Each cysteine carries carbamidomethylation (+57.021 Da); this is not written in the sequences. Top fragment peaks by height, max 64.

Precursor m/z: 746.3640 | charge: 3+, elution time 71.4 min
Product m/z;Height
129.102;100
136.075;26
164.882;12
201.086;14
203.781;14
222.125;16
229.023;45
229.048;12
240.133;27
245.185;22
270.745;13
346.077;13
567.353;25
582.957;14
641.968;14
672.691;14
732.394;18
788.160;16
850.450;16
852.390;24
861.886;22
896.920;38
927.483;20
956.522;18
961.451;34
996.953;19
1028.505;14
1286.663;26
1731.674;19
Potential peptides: {"KEPIVGSTDYGKDEDSAEALL": "90%"}
Elemental formula: C96H153N23O38 | Precursor mass error: -2.0 ppm | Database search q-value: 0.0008 | Protein's organism: Homo sapiens | Order taken from the database: K1-V5, G6-D9, Y10-A17
Fragment assignments: immonium Y (136.08), b2-18 (240.13), y2 (245.19), b5 (567.35), b16-18(2+) (852.39), b17(2+) (896.92), b9 (927.48), b18(2+) (961.45), b19(2+) (996.95)

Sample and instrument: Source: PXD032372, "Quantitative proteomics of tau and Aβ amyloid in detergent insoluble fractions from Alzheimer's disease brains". Source organism: Homo sapiens. Sample conditions: material: frontal cortex; clinical group: Alzheimer's disease. Digestion enzyme: Lys-N. MS2 spectra: HCD, acquired on Orbitrap Eclipse.